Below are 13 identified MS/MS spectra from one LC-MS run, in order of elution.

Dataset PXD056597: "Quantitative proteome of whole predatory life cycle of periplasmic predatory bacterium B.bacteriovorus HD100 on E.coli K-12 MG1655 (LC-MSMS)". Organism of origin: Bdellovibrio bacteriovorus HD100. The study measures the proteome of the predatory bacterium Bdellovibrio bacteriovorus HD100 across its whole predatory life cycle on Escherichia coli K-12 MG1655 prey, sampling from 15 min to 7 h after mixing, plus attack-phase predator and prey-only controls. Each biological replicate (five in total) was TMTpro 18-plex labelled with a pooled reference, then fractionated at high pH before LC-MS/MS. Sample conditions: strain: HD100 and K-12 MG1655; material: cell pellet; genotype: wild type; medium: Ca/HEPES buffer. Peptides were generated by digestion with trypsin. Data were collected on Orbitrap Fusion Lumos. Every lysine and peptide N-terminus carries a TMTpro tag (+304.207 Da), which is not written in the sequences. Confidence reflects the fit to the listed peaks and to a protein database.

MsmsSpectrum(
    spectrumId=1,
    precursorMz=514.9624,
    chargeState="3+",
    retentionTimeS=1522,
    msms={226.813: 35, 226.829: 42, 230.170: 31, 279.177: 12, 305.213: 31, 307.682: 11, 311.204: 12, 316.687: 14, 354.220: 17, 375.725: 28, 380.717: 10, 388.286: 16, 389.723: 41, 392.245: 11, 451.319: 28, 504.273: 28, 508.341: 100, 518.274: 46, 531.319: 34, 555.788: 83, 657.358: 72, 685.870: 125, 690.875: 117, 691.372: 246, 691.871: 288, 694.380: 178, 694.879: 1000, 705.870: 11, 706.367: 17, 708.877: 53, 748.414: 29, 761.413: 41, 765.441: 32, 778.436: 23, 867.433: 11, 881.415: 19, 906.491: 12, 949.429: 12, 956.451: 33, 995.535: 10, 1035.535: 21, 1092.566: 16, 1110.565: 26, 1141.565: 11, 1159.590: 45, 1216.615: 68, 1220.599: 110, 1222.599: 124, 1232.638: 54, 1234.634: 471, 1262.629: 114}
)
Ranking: {"SRTEQEGK": "90%"}
Chemical formula: C52[13C]14H113N15[15N]4O22; Precursor error: -0.3 ppm; Source protein: Adventurous gliding motility protein S (aglS, Q6MPL2); Neutral mass: 1541.865 Da; Order not fixed by the main ion series: T3-E4
Ion assignments: {"305.213": "tag ion", "316.687": "b3-NH3^2", "380.717": "b4-H2O^2", "389.723": "b4^2", "392.245": "b1", "451.319": "y1", "508.341": "y2", "518.274": "b6^2", "531.319": "b2-NH3", "748.414": "y4-NH3", "761.413": "b4-NH3", "765.441": "y4", "778.436": "b4", "906.491": "b5", "995.535": "y6", "1035.535": "b6", "1092.566": "b7"}

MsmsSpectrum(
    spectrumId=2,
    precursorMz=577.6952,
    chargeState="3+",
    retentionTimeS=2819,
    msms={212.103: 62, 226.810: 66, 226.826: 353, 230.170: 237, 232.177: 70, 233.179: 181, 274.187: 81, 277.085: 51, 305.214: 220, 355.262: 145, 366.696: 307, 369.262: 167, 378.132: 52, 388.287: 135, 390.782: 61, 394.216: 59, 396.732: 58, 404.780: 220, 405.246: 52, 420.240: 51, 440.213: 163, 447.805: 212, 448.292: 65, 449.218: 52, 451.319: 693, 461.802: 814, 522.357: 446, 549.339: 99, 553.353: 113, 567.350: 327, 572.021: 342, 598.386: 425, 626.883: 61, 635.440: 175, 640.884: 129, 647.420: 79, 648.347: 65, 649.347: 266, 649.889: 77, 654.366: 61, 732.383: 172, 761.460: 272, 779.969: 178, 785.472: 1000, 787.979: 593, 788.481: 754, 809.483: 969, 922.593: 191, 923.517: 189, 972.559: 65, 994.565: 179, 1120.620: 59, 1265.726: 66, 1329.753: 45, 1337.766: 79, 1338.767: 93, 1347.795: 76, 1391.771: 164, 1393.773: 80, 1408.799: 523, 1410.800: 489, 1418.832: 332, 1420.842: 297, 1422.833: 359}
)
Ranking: {"KANPNFK": "99%"}
Chemical formula: C61[13C]21H134N14[15N]6O19; Precursor error: -1.3 ppm; Source protein: PLD phosphodiesterase domain-containing protein (Bd3603, Q6MHE6); Neutral mass: 1730.064 Da; Order not fixed by the main ion series: P4-N5
Ion assignments: {"305.214": "tag ion", "369.262": "b1^2", "396.732": "y4-NH3^2", "404.780": "b2^2", "405.246": "y4^2", "451.319": "y1", "461.802": "b3^2", "567.350": "b5^2", "572.021": "precursor-NH3^3", "598.386": "y2", "640.884": "b6^2", "809.483": "y4", "922.593": "b3", "923.517": "y5", "994.565": "y6"}

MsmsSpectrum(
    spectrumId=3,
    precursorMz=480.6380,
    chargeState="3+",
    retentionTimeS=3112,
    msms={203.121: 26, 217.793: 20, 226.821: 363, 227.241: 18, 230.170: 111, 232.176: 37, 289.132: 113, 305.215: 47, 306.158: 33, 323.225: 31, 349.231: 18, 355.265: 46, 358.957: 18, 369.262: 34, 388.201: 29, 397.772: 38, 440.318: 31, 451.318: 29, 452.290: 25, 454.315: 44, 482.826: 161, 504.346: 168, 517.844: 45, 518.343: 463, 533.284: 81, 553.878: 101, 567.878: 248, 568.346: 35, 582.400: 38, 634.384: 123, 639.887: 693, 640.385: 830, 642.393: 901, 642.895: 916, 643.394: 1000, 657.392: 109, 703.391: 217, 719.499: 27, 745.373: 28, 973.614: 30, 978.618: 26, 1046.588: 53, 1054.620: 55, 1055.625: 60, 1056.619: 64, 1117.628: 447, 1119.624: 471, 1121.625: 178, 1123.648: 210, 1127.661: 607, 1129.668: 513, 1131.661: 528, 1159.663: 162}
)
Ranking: {"KGLGAVMR": "90%"}
Chemical formula: C51[13C]14H116N14[15N]4O15S; Precursor error: -1.2 ppm; Source protein: Twitching motility protein (pilT, Q6MGS0); Neutral mass: 1438.892 Da; Order not fixed by the main ion series: M7-R8
Ion assignments: {"289.132": "y2-NH3", "305.215": "tag ion", "306.158": "y2", "369.262": "b1^2", "388.201": "y3-NH3", "397.772": "b2^2", "454.315": "b3^2", "482.826": "b4^2", "518.343": "b5^2", "533.284": "y5", "567.878": "b6^2", "703.391": "y7"}

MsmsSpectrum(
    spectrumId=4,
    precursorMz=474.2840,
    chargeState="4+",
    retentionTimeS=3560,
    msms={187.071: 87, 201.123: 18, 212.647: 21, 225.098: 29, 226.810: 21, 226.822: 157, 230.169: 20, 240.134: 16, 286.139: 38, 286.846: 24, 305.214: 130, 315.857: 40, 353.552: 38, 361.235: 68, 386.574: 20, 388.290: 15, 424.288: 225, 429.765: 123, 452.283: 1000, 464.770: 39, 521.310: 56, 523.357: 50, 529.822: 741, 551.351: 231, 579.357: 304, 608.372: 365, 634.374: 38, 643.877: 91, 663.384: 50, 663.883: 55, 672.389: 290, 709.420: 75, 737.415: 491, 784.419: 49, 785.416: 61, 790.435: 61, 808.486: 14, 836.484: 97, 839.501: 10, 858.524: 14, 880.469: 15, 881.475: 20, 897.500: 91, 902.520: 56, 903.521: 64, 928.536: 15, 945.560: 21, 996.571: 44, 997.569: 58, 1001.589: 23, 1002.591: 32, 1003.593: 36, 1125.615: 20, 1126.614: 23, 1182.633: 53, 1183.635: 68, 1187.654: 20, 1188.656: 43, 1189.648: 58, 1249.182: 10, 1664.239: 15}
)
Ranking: {"FVGEVLSHNKR": "99%"}
Chemical formula: C73[13C]14H142N20[15N]4O22; Precursor error: -0.7 ppm; Source protein: Agmatinase (speB, Q6MHV0); Neutral mass: 1893.107 Da; Order not fixed by the main ion series: N9-R11
Ion assignments: {"187.071": "int GE", "201.123": "int LS", "225.098": "int SH", "286.139": "int VGE", "286.846": "y4^3", "305.214": "tag ion", "315.857": "y5^3", "353.552": "y6^3", "361.235": "y3^2", "386.574": "y7^3", "424.288": "a1", "429.765": "y4^2", "452.283": "b1", "464.770": "y5-NH3^2", "521.310": "y6-NH3^2", "523.357": "a2", "529.822": "y6^2", "551.351": "b2", "579.357": "y7^2", "608.372": "b3", "643.877": "y8^2", "663.384": "y9-H2O^2", "663.883": "y9-H2O^2 iso1", "672.389": "y9^2", "709.420": "a4", "737.415": "b4", "808.486": "a5", "836.484": "b5", "858.524": "y4", "928.536": "y5-NH3", "945.560": "y5"}

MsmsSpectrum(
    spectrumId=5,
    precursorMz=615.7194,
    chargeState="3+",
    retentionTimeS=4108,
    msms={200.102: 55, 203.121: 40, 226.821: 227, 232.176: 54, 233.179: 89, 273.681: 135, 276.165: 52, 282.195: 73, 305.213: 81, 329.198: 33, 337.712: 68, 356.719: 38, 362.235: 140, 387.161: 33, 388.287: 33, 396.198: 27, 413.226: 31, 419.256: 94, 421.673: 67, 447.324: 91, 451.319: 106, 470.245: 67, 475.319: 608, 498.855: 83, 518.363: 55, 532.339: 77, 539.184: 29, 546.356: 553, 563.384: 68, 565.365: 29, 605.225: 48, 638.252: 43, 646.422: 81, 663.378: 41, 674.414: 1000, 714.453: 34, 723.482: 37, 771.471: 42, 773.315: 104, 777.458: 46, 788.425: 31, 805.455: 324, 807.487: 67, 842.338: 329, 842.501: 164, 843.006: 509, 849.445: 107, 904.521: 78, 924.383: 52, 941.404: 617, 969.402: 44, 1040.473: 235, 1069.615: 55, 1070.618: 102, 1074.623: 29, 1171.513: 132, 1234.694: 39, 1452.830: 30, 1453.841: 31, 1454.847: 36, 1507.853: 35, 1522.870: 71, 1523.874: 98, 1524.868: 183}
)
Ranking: {"NLMADLKK": "90%"}
Chemical formula: C64[13C]21H148N14[15N]6O21S; Precursor error: -0.6 ppm; Source protein: Uncharacterized protein (Bd1012, Q6MP53); Neutral mass: 1844.136 Da; Order not fixed by the main ion series: A4-D5, L6-K7
Ion assignments: {"305.213": "tag ion", "419.256": "b1", "451.319": "y1", "498.855": "y3^2", "532.339": "b2", "663.378": "b3", "849.445": "b5"}

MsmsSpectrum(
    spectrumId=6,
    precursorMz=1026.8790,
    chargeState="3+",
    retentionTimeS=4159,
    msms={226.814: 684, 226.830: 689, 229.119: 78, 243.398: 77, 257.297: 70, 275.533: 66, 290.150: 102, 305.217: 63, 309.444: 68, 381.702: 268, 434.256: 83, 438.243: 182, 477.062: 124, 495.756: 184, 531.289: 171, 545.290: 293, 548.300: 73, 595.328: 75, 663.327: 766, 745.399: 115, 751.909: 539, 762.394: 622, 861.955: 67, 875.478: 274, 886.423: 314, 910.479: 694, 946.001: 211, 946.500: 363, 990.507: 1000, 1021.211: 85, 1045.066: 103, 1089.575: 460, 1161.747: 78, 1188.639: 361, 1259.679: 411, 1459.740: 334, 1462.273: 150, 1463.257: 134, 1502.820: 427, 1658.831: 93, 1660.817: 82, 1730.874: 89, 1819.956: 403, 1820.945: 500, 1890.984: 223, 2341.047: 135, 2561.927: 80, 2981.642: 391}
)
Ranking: {"ENDVIDVVAPGYPSKPEEVEGAR": "99%"}
Chemical formula: C123[13C]14H218N30[15N]4O45; Precursor error: -0.5 ppm; Source protein: Microcin C7 self-immunity protein (mccF, Q6MLQ7); Neutral mass: 3077.615 Da; Order not fixed by the main ion series: G11-Y12, P13-K15, P16-E18, V19-R23
Ion assignments: {"229.119": "int ID", "434.256": "b1", "531.289": "y5", "548.300": "b2", "663.327": "b3", "751.909": "y11^2", "762.394": "b4", "861.955": "y13^2", "875.478": "b5", "886.423": "y8", "910.479": "y14^2", "946.001": "y15^2", "946.500": "y15^2 iso1", "990.507": "b6", "1021.211": "precursor-NH3^3", "1045.066": "y17^2", "1089.575": "b7", "1188.639": "b8", "1259.679": "b9", "1502.820": "y11", "1819.956": "y14", "1820.945": "y14 iso1", "1890.984": "y15"}

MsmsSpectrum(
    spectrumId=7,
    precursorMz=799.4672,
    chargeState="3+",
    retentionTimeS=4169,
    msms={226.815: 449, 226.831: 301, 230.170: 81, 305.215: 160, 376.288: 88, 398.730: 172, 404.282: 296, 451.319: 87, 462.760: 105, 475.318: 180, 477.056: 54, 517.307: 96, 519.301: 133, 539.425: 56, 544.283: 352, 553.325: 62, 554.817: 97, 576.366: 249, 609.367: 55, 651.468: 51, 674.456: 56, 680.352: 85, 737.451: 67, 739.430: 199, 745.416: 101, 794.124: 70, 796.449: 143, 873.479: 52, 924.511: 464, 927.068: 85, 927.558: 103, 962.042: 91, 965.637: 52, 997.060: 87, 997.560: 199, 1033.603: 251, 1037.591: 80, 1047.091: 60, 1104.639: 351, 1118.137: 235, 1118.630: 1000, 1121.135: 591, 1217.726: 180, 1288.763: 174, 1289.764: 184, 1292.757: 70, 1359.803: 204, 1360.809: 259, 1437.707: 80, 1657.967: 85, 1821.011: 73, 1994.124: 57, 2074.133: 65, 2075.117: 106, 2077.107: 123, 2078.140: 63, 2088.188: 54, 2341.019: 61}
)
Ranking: {"VATYGQIAALAGKPQGSR": "99%"}
Chemical formula: C94[13C]14H180N26[15N]4O30; Precursor error: -1.5 ppm; Source protein: Putative methylated-DNA methyltransferase (ybaZ, Q6MHA7); Neutral mass: 2395.380 Da; Order not fixed by the main ion series: G12-K13, P14-R18
Ion assignments: {"305.215": "tag ion", "376.288": "a1", "404.282": "b1", "475.318": "b2", "517.307": "y7^2", "544.283": "y5", "576.366": "b3", "609.367": "y9^2", "674.456": "int LAGK", "739.430": "b4", "796.449": "b5", "924.511": "b6", "927.068": "b13^2", "997.060": "y17^2", "997.560": "y17^2 iso1", "1033.603": "y7", "1037.591": "b7", "1104.639": "y8", "1217.726": "y9", "1288.763": "y10", "1289.764": "y10 iso1", "1292.757": "b10", "1359.803": "y11", "1360.809": "y11 iso1", "1657.967": "y14", "1821.011": "y15"}

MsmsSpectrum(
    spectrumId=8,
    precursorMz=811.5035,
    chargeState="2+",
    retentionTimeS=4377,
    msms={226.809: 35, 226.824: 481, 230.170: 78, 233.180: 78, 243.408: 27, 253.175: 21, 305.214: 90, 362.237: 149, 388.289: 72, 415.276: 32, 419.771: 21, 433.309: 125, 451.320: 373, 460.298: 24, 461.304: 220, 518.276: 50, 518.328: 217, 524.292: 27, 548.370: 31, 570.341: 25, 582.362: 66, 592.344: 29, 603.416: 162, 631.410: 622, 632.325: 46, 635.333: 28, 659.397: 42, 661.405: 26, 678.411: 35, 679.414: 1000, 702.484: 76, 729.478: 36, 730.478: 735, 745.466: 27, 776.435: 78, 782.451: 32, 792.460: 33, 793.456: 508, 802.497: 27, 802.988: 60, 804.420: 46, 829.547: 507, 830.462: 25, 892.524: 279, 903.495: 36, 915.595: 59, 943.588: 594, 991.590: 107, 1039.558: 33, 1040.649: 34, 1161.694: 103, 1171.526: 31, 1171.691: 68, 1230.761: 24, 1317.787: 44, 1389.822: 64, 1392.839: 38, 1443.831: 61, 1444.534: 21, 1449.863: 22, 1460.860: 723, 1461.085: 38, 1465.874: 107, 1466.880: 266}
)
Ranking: {"GVGLVVNPMK": "99%"}
Chemical formula: C61[13C]14H130N14[15N]4O18S; Precursor error: +2.6 ppm; Source protein: Uncharacterized protein (Bd3740, Q6MH23); Neutral mass: 1620.992 Da; Order not fixed by the main ion series: none
Ion assignments: {"305.214": "tag ion", "362.237": "b1", "433.309": "a2", "451.320": "y1", "461.304": "b2", "518.328": "b3", "582.362": "y2", "603.416": "a4", "631.410": "b4", "661.405": "y3-H2O", "679.414": "y3", "702.484": "a5", "730.478": "b5", "776.435": "y4-NH3", "793.456": "y4", "802.497": "precursor-H2O^2", "802.988": "precursor-NH3^2", "829.547": "b6", "892.524": "y5", "915.595": "a7", "943.588": "b7", "991.590": "y6", "1040.649": "b8", "1161.694": "y8", "1171.691": "b9"}

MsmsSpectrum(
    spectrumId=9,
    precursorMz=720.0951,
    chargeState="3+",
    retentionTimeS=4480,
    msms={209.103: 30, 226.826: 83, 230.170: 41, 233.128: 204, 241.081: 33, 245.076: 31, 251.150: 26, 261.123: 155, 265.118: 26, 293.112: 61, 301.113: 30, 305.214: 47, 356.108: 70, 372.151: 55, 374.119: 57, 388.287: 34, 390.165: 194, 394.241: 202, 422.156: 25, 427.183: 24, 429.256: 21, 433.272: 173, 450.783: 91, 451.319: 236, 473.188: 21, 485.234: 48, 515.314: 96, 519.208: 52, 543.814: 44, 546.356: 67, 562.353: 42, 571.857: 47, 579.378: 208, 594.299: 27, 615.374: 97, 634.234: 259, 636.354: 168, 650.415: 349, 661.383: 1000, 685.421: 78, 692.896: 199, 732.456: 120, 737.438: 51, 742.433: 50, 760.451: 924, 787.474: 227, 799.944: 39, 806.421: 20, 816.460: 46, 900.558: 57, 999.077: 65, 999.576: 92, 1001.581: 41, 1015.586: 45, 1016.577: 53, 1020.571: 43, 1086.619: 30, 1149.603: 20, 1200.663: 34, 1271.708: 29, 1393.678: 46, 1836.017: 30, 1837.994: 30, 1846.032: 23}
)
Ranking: {"KYEISLMAYK": "90%"}
Chemical formula: C82[13C]21H167N15[15N]6O25S; Precursor error: -2.5 ppm; Source protein: Probable O-linked GlcNAc transferase (Bd3840, Q6MGT2); Neutral mass: 2157.263 Da; Order not fixed by the main ion series: K1-E3, A8-Y9
Ion assignments: {"305.214": "tag ion", "451.319": "y1", "515.314": "b3^2", "571.857": "b4^2", "615.374": "b5^2", "685.421": "y3", "737.438": "b7^2", "816.460": "y4", "1016.577": "y6"}
Looks chimeric with: QLDVPYEEDVIANADIHAQK [z=4] - b2 546.356, y2 579.378, y3 650.415, b3 661.383, b4 760.451, y4 787.474, y5 900.558, y6 1015.586, b6 1020.571, y7 1086.619, y8 1200.663, y9 1271.708, b9 1393.678

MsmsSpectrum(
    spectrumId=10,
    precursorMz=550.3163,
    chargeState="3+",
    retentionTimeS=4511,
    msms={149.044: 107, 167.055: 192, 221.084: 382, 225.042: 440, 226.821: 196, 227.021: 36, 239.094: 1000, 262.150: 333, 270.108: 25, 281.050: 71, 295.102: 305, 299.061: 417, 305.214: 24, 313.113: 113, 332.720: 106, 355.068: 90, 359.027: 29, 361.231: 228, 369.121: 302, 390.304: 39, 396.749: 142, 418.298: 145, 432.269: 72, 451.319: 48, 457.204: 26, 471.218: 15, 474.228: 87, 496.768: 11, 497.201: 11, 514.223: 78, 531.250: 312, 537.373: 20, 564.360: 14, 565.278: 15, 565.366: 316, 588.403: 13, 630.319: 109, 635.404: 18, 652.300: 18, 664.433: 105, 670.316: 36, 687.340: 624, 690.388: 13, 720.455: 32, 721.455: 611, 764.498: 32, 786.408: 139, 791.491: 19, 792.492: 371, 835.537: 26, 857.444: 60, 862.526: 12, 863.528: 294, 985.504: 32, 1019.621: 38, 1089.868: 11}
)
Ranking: {"LFVGAAVGVGPDSR": "99%"}
Chemical formula: C68[13C]7H122N18[15N]2O21; Precursor error: +0.1 ppm; Source protein: Inosine-5'-monophosphate dehydrogenase (guaB, Q6MLD1); Neutral mass: 1647.927 Da; Order not fixed by the main ion series: P11-D12, S13-R14
Ion assignments: {"262.150": "y2", "270.108": "int GPD", "305.214": "tag ion", "390.304": "a1", "418.298": "b1", "457.204": "y4-NH3", "474.228": "y4", "514.223": "y5-NH3", "531.250": "y5", "537.373": "a2", "565.366": "b2", "630.319": "y6", "664.433": "b3", "670.316": "y7-NH3", "687.340": "y7", "721.455": "b4", "764.498": "a5", "786.408": "y8", "792.492": "b5", "835.537": "a6", "857.444": "y9", "863.528": "b6", "985.504": "y11", "1019.621": "b8"}

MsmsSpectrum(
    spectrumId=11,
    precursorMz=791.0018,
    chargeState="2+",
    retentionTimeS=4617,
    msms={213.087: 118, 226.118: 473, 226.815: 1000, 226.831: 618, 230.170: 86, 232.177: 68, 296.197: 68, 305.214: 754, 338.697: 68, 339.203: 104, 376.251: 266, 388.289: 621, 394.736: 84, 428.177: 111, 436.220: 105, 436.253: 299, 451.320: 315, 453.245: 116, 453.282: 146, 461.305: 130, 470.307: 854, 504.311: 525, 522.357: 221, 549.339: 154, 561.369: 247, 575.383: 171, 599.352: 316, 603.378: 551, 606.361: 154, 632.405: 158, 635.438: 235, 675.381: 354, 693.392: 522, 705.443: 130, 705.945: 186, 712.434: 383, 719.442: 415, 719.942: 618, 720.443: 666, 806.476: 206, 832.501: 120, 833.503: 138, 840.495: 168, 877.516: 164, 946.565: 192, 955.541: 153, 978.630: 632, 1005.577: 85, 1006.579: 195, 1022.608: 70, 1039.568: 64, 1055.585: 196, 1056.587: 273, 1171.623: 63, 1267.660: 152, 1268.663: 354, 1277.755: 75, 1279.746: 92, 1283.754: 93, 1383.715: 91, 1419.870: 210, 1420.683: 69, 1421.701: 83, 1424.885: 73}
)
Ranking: {"AQVPFVIAK": "98%"}
Chemical formula: C63[13C]14H127N13[15N]4O17; Precursor error: -3.6 ppm; Source protein: adenosylhomocysteine nucleosidase (pfs, Q6MJW3); Neutral mass: 1579.989 Da; Order not fixed by the main ion series: P4-V6
Ion assignments: {"305.214": "tag ion", "376.251": "b1", "451.320": "y1", "504.311": "b2", "522.357": "y2", "575.383": "a3", "603.378": "b3", "635.438": "y3", "946.565": "b6", "978.630": "y6"}
Looks chimeric with: MLGSLAQKPQINPDTNQLEPVVR [z=4] - y4 470.307, b2 549.339, y5 599.352, b3 606.361, b4 693.392, y6 712.434, b5 806.476, y7 840.495, b6 877.516, b7 1005.577, y9 1055.585, y11 1267.660

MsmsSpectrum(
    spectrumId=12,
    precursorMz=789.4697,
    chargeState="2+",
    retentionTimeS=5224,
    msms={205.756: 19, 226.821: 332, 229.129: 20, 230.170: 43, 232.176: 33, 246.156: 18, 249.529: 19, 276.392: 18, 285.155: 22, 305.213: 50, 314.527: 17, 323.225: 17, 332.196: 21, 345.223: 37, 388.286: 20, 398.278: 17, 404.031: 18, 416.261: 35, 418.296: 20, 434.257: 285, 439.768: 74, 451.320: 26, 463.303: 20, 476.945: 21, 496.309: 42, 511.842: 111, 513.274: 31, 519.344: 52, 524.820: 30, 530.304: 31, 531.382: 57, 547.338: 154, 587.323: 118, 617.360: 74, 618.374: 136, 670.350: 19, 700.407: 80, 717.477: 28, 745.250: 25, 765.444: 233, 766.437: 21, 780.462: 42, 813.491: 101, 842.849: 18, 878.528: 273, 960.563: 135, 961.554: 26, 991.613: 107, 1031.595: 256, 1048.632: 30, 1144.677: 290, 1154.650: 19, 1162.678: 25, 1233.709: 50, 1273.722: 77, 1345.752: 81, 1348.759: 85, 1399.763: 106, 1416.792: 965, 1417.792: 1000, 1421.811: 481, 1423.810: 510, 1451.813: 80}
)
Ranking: {"EIAFLIGNAVAR": "99%"}
Chemical formula: C66[13C]7H121N17[15N]2O19; Precursor error: -0.8 ppm; Source protein: Probable acyl-CoA dehydrogenase (Bd2924, Q6MJ59); Neutral mass: 1576.925 Da; Order not fixed by the main ion series: A11-R12
Ion assignments: {"229.129": "y2-NH3", "246.156": "y2", "285.155": "int IGN", "305.213": "tag ion", "332.196": "int IAF", "345.223": "y3", "416.261": "y4", "434.257": "b1", "513.274": "y5-NH3", "519.344": "a2", "530.304": "y5", "547.338": "b2", "587.323": "y6", "618.374": "b3", "700.407": "y7", "765.444": "b4", "780.462": "precursor-H2O^2", "813.491": "y8", "878.528": "b5", "960.563": "y9", "991.613": "b6", "1031.595": "y10", "1048.632": "b7", "1144.677": "y11", "1162.678": "b8", "1233.709": "b9"}

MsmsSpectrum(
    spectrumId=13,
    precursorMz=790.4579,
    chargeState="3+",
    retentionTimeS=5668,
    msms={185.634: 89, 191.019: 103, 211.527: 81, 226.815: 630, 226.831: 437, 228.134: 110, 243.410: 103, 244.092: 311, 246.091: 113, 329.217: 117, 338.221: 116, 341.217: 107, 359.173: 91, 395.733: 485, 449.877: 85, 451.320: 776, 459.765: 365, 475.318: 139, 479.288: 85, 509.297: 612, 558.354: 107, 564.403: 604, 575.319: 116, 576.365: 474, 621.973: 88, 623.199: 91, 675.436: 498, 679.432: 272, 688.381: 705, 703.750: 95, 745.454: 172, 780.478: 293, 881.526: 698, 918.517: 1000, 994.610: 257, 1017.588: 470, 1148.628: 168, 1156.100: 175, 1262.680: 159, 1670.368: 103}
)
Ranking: {"GLTVDQVMNLITTDIK": "99%"}
Chemical formula: C92[13C]14H183N21[15N]4O32S; Precursor error: -0.6 ppm; Source protein: Threonine--tRNA ligase (thrS, Q6MML0); Neutral mass: 2368.352 Da; Order not fixed by the main ion series: G1-L2, D5-Q6
Ion assignments: {"228.134": "int QV", "244.092": "int DQ", "246.091": "int MN", "341.217": "int NLI", "359.173": "int QVM", "451.320": "y1", "475.318": "b2", "558.354": "b3-H2O", "564.403": "y2", "576.365": "b3", "675.436": "b4", "679.432": "y3", "780.478": "y4", "881.526": "y5", "918.517": "b6", "994.610": "y6", "1017.588": "b7", "1148.628": "b8", "1262.680": "b9"}